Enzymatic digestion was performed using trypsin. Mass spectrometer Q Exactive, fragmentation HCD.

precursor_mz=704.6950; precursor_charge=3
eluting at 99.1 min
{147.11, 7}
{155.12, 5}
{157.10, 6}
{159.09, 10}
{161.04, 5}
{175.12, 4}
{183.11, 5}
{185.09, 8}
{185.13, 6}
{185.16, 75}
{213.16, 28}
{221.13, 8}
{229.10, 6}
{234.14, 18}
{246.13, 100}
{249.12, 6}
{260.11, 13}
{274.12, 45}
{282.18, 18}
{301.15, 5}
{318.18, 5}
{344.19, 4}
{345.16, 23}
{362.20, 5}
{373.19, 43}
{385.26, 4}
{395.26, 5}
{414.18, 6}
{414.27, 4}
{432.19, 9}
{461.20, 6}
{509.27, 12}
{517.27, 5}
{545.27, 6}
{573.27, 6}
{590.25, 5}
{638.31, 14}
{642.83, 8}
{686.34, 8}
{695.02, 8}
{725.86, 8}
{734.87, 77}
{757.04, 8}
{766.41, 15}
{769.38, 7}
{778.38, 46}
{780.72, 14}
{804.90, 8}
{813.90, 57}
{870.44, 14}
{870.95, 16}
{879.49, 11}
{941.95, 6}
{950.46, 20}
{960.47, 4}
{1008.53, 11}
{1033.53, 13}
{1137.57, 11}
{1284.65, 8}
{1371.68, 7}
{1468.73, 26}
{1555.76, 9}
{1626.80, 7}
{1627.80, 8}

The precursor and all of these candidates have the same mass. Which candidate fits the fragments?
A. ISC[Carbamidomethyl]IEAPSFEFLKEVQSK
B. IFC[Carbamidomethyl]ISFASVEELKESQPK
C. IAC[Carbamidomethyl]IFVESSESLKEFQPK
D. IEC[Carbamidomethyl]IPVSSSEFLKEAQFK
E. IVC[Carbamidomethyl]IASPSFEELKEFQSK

E fits best.

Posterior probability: 0.99
Marked peaks: {"y1": 147.11, "y2": 234.14, "y3": 362.20, "y4": 509.27, "y5": 638.31, "y6": 766.41, "y7": 879.49, "y8": 1008.53, "y9": 1137.57, "y10": 1284.65, "y10 2+": 642.83, "y11": 1371.68, "y11 2+": 686.34, "y12": 1468.73, "y12 2+": 734.87, "y13": 1555.76, "y13 2+": 778.38, "y14": 1626.80, "y14 2+": 813.90, "y15 2+": 870.44, "y16 2+": 950.46, "b2": 213.16, "b3": 373.19, "y3-H2O": 344.19, "y12-H2O 2+": 725.86, "y13-H2O 2+": 769.38, "y14-H2O 2+": 804.90, "y16-NH3 2+": 941.95, "a2": 185.16, "int SP-CO": 157.10, "int SP": 185.09, "int IA": 185.13, "int C[Carbamidomethyl]I-CO": 246.13, "int VC[Carbamidomethyl]": 260.11, "int C[Carbamidomethyl]I": 274.12, "int C[Carbamidomethyl]IA": 345.16, "int C[Carbamidomethyl]IAS": 432.19, "int PSFE": 461.20, "int PSFEE": 590.25, "y15 2+ isotope": 870.95, "y14 isotope": 1627.80}